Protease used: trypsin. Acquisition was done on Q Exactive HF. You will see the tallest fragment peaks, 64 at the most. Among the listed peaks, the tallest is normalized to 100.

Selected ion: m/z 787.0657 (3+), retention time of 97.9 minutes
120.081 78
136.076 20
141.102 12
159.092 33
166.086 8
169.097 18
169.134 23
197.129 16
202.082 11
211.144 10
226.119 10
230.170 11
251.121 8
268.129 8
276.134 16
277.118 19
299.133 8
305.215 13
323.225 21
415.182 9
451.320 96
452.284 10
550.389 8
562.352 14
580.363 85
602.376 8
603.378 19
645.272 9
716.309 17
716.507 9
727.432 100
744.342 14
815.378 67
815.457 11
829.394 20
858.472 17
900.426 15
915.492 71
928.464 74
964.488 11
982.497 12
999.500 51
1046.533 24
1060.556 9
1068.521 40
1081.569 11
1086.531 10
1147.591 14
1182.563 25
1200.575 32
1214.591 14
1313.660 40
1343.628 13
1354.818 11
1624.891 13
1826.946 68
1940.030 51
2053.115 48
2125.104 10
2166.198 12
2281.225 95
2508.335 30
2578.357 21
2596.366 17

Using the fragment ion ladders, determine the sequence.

For the precursor at m/z 787.0657 in charge state 3+, the neutral mass is 2358.175 Da.

Take water plus a proton (19.018) as the start and read the y series from the C-terminus:
y1 451.320: +432.302 = K(+304.21)
y2 580.363: +129.043 = E
y3 727.432: +147.069 = F
y4 858.472: +131.040 = M
y5 915.492: +57.020 = G
y6 1046.533: +131.041 = M
Remaining mass between the last y ion and MH+: 1312.65 = an open gap

b-ion ladder, read starting at the N-terminus, from a single proton (1.007):
b2 197.129: +196.122 = possibly P + V (order not shown)
b? 744.342: +547.213 = an open gap
b? 815.378: +71.036 = A
b? 928.464: +113.086 = L/I
b? 999.500: +71.036 = A
b? 1086.531: +87.031 = S
b? 1200.575: +114.044 = N
b? 1313.660: +113.085 = L/I

The steps fix (196.122 Da)(547.213 Da)ALASNLMGMFEK[TMTpro], where a mass stands for residues that they leave open. Read L as L or I.

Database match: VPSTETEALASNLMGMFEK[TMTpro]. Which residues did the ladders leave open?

196.122 = VP (calculated 196.121)
547.213 = STETE (calculated 547.213)
The whole peptide comes to 2358.177 Da, against 2358.175 measured.

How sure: 98%
Assignments: y3+ (727.432), y1+ (451.320), y2+ (580.363), imm. F (120.081), b9+ (928.464), y5+ (915.492), b8+ (815.378), b10+ (999.500), b11-H2O+ (1068.521), b13+ (1313.660), b12+ (1200.575), b12-H2O+ (1182.563), y6+ (1046.533), a2+ (169.134), internal FE (277.118), y4+ (858.472), b2+ (197.129), y2-H2O+ (562.352), b7+ (744.342), intact tag (305.215), internal SN (202.082), b11+ (1086.531), internal PSTETE (645.272), internal PSTE (415.182)